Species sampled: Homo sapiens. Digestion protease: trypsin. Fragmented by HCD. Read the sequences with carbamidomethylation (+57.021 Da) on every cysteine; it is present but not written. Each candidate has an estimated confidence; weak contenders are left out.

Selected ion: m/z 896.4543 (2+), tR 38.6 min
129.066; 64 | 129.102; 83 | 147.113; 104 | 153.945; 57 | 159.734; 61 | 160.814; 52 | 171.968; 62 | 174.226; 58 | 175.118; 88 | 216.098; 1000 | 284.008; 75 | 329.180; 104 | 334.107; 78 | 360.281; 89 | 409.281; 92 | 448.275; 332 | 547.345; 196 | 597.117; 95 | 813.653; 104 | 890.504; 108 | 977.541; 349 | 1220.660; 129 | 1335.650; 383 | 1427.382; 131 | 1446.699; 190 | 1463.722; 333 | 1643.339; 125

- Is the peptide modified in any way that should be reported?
  Negative.

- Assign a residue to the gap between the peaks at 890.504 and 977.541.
  For a gap of 87.037, the match is serine (S), with residue mass 87.032.

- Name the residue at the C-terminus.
  K, that is, lysine.

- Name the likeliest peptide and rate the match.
  TNIQDNESTLEVTSLK
Conf.: 99%

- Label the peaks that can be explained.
  129.102 → y1-H2O
147.113 → y1
216.098 → b2
329.180 → b3
448.275 → y4
547.345 → y5
890.504 → y8
977.541 → y9
1220.660 → y11
1335.650 → y12
1446.699 → y13-NH3
1463.722 → y13

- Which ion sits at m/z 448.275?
  m/z 448.275 represents y4, namely the last 4 residues (TSLK), charge 1+.

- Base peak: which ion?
  It is b2 at m/z 216.098: the first 2 residues (TN), charge 1+.